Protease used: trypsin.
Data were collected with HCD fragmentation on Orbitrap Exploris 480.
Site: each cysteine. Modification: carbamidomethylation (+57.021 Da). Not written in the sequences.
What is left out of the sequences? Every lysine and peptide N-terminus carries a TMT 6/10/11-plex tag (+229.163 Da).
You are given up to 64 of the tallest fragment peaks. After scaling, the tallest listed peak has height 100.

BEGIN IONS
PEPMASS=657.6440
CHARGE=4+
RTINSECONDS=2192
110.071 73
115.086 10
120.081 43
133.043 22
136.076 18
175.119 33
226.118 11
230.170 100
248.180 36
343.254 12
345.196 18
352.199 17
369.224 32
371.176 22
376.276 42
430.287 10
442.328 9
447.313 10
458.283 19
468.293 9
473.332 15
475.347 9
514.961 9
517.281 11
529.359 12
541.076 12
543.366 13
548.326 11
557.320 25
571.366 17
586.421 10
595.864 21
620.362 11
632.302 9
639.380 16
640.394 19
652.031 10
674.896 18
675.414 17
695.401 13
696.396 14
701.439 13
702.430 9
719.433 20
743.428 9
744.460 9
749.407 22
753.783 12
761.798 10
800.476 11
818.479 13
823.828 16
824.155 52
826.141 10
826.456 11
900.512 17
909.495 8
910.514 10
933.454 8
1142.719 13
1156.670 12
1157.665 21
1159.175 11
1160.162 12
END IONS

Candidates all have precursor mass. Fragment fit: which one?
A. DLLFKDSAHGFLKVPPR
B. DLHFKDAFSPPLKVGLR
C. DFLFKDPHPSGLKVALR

Option A. b and y ions with a match: 17 for A, 5 for B and 5 for C.

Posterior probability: 99%
Peak labels: y1 175.119 | y3 369.224 | y4 468.293 | y8 1142.719 | y9++ 640.394 | y11++ 719.433 | y16+++ 761.798 | b1 345.196 | b2 458.283 | b3 571.366 | b6++ 595.864 | b7++ 639.380 | b8++ 674.896 | b9++ 743.428 | b10+++ 514.961 | b14+++ 753.783 | b16+++ 818.479 | y3-NH3 352.199 | a2 430.287 | FKD internal 620.362 | imm H 110.071 | imm F 120.081 | whole tag 230.170